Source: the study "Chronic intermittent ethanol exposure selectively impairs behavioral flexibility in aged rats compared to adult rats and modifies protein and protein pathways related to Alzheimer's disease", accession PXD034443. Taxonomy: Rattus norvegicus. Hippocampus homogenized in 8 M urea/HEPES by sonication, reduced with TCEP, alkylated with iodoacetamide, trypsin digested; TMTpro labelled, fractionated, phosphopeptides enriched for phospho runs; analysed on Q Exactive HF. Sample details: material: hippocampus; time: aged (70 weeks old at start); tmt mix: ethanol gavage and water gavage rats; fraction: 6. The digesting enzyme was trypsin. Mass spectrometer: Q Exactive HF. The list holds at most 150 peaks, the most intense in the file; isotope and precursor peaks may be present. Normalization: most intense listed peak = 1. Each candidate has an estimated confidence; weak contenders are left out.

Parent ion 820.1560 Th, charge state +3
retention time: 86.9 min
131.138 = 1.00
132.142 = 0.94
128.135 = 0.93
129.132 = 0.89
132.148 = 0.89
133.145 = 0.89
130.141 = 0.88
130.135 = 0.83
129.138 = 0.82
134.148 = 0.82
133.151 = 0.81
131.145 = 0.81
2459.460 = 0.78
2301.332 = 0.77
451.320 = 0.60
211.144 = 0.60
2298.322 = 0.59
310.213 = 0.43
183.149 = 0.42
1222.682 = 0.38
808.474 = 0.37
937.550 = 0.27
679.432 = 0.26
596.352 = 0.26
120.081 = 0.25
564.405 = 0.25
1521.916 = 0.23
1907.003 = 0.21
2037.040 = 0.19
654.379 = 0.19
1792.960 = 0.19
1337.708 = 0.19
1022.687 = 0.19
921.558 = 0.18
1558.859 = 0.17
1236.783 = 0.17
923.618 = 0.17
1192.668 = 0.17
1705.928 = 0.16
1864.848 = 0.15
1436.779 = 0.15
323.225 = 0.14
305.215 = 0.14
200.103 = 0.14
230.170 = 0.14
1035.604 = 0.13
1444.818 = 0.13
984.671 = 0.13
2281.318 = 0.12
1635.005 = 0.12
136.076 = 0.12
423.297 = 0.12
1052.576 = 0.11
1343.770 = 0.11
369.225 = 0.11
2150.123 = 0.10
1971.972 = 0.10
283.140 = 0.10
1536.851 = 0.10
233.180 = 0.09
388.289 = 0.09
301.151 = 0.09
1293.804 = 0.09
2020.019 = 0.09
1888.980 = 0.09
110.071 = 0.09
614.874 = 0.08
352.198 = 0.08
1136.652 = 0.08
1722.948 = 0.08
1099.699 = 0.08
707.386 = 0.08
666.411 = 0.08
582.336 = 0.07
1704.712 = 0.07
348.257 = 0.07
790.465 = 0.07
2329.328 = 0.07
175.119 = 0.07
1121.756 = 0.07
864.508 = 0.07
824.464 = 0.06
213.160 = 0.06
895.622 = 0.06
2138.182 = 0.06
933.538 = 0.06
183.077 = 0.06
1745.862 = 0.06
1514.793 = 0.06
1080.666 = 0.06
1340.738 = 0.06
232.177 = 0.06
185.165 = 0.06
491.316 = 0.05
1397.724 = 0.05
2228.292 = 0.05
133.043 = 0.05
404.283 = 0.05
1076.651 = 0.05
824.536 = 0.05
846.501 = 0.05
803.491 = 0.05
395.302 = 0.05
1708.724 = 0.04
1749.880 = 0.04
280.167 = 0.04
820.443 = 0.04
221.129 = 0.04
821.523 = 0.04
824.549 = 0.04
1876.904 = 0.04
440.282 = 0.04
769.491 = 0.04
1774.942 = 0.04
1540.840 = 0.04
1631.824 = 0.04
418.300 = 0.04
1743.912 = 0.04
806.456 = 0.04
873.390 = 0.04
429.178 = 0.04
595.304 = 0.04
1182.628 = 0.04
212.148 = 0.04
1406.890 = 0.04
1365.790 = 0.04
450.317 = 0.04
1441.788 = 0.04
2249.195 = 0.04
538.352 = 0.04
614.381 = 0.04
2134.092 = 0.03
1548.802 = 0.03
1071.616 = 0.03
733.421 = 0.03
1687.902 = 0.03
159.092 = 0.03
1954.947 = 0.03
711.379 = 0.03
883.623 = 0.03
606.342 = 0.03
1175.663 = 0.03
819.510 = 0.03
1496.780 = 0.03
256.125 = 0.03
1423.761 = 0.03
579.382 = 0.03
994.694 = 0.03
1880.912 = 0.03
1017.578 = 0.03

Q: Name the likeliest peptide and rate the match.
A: (+304.21)-K(+304.21)SVVVN(+0.98)GIDLLENVPPR
Confidence in the match: 0.99

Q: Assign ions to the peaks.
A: 175.119 y1; 369.225 y3; 582.336 y5; 711.379 y6; 824.464 y7; 937.550 y8; 1052.576 y9; 1222.682 y11; 1337.708 y12; 1436.779 y13; 824.549 b2; 923.618 b3; 1022.687 b4; 1121.756 b5; 1236.783 b6; 1293.804 b7; 1406.890 b8; 1521.916 b9; 1635.005 b10; 352.198 y3-NH3; 806.456 y7-H2O; 895.622 a3; 994.694 a4; 305.215 intact tag; 128.135 reporter ion; 129.132 reporter ion; 129.138 reporter ion; 130.135 reporter ion; 130.141 reporter ion; 131.138 reporter ion; 131.145 reporter ion; 132.142 reporter ion; 132.148 reporter ion; 133.145 reporter ion; 133.151 reporter ion; 134.148 reporter ion